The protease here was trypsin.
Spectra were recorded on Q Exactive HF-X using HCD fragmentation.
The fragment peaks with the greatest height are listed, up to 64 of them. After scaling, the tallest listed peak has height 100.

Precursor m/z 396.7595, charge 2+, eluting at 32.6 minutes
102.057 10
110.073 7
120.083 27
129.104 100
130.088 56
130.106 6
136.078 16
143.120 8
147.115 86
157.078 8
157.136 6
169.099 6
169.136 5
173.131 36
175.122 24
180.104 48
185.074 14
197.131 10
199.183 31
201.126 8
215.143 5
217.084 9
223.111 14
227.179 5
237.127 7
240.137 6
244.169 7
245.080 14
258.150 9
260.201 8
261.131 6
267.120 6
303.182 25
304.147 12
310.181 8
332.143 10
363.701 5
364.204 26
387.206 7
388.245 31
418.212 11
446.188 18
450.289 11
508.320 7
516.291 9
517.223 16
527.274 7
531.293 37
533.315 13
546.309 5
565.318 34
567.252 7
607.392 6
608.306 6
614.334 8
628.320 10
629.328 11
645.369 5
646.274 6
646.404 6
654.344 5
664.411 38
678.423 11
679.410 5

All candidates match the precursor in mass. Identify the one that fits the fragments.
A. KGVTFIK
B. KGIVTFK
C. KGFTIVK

Best fit: A
b and y ions that find a matching peak: 7 for A, 4 for B and 4 for C.

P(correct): 99%
Assigned peaks: 120.083 (imm(F)) | 129.104 (y1-H2O) | 130.088 (y1-NH3) | 130.106 (y1-H2O isotope) | 147.115 (y1) | 169.099 (b2-NH3) | 240.137 (GVT-H2O internal) | 258.150 (GVT internal) | 260.201 (y2) | 388.245 (precursor-NH3(2+)) | 508.320 (y4) | 516.291 (b5-NH3) | 533.315 (b5) | 607.392 (y5) | 646.404 (b6) | 664.411 (y6)